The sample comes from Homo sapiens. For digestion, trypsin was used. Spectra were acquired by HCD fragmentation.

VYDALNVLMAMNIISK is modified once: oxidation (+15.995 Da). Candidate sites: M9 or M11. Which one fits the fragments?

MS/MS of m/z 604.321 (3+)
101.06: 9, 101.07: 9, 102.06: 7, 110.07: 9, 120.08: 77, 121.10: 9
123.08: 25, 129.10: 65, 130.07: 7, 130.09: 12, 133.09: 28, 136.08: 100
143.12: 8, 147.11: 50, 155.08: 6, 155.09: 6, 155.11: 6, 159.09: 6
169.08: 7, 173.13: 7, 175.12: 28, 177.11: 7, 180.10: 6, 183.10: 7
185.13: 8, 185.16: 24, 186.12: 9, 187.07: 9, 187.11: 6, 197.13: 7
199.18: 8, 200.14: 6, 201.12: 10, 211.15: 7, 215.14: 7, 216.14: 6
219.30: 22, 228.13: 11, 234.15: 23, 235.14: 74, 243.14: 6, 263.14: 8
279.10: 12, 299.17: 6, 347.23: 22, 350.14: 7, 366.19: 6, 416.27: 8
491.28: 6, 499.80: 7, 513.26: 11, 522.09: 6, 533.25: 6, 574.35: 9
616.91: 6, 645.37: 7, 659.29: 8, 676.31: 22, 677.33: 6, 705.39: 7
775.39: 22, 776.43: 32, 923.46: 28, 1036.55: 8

The answer is M9, corresponding to VYDALNVLM[+15.9949]AMNIISK. The fragment evidence, y6 at 705.39 and y7 at 776.43, agrees with M9 but not with M11.

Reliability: firm
Annotated peaks: [(136.08, "Y immonium"), (235.14, "a2"), (129.10, "y1-H2O"), (147.11, "y1"), (776.43, "y7"), (923.46, "y8"), (234.15, "y2"), (347.23, "y3"), (775.39, "b7"), (130.09, "y1-NH3"), (279.10, "int. YD"), (228.13, "int. LN"), (201.12, "int. IS"), (574.35, "y5"), (187.07, "int. DA"), (659.29, "b6-NH3"), (263.14, "b2"), (185.13, "int. AL"), (1036.55, "y9"), (350.14, "int. YDA"), (705.39, "y6"), (173.13, "int. IS-CO"), (200.14, "int. LN-CO"), (299.17, "int. ALN"), (216.14, "y2-H2O")]